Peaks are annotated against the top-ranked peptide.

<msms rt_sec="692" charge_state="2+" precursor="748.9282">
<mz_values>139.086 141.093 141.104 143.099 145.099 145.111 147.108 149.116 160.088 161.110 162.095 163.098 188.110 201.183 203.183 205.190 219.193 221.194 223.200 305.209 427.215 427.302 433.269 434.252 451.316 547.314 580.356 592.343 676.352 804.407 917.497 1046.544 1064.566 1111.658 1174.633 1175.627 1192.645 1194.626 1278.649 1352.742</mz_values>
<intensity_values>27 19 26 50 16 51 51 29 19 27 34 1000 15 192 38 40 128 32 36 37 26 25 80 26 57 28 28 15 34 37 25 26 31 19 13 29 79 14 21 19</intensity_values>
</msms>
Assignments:
  451.316 y1 +K[+304.2054]
  580.356 y2 +E
  433.269 b1 +[+304.2054]-Q
  547.314 b2 +N
  676.352 b3 +E
  804.407 b4 +Q
  917.497 b5 +L
  1046.544 b6 +E
  305.209 intact tag
Matches:
1. [+304.2054]-QNEQLEK[+304.2054] | probable, 90%
Elemental formula: C50[13C]14H109N17[15N]2O21; Error: -2.5 ppm; Precursor neutral mass: 1495.842 Da

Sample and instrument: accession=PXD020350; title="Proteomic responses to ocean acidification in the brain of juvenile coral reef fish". The material is from Acanthochromis polyacanthus. Recorded for this sample: material: whole brain; time: juvenile, 5 weeks old; extract: protein, tryptic peptides, SCX fractionated; mixed channels: control and elevated CO2 (short-term, long-term, inter-generational) for sensitive and tolerant parental phenotypes. Protease used: trypsin. The mass spectrometer used for acquisition was Q Exactive HF.